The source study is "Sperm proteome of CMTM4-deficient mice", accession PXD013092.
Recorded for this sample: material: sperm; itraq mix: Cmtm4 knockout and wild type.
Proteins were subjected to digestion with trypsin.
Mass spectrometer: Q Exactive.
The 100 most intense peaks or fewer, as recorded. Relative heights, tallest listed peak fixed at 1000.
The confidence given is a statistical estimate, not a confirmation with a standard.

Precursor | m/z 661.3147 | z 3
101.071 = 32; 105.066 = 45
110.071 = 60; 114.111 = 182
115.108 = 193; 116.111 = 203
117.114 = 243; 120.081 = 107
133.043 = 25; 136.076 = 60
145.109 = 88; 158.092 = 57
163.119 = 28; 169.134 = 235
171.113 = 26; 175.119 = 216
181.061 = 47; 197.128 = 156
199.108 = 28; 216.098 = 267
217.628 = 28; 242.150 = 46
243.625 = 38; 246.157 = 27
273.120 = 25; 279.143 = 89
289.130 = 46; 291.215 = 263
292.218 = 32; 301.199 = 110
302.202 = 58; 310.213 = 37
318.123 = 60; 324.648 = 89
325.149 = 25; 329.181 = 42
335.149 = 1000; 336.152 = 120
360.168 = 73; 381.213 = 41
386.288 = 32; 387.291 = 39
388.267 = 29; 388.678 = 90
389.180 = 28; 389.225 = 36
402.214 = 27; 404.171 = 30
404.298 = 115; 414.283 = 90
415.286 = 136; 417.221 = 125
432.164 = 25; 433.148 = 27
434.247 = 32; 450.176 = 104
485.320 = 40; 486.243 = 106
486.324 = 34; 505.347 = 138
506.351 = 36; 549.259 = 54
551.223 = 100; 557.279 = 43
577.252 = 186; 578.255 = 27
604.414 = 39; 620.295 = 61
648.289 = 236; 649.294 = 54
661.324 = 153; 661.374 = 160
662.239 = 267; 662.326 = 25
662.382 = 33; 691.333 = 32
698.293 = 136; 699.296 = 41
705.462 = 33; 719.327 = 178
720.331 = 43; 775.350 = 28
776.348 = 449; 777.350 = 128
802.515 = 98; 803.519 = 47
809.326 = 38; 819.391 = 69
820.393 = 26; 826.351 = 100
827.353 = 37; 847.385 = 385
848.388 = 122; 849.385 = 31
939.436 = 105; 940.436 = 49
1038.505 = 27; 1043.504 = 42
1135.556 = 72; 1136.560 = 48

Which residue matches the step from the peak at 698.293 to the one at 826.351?
The gap is 128.058, which matches glutamine (Q), residue mass 128.059.

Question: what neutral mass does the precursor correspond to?
1980.922 Da, obtained as 3 × (m/z − 1.00728).

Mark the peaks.
175.119 y1 | 335.149 y2 | 450.176 y3 | 551.223 y4 | 698.293 y5 | 826.351 y6 | 939.436 y7 | 1038.505 y8 | 1135.556 y9 | 417.221 b3 | 577.252 b4 | 648.289 b5 | 719.327 b6 | 776.348 b7 | 847.385 b8 | 1043.504 b10 | 158.092 y1-NH3 | 318.123 y2-NH3 | 432.164 y3-H2O | 433.148 y3-NH3 | 809.326 y6-NH3 | 389.225 a3 | 549.259 a4 | 620.295 a5 | 691.333 a6 | 819.391 a8 | 169.134 internal PV-CO | 197.128 internal PV | 242.150 internal LQ | 310.213 internal PVL | 101.071 imm. Q | 120.081 imm. F | 133.043 imm. C(cam) | 145.109 intact tag | 114.111 reporter ion | 115.108 reporter ion | 116.111 reporter ion | 117.114 reporter ion | 336.152 y2 isotope | 578.255 b4 isotope | 649.294 b5 isotope | 699.296 y5 isotope | 720.331 b6 isotope | 777.350 b7 isotope | 820.393 a8 isotope | 827.353 y6 isotope | 848.388 b8 isotope | 849.385 b8 2nd isotope | 940.436 y7 isotope | 1136.560 y9 isotope

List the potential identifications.
[+144.1021]-SGQC[+57.0215]AAGAPVLQFTN[+0.9840]C[+57.0215]R (0.99)

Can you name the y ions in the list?
y1, y2, y3, y4, y5, y6, y7, y8 and y9.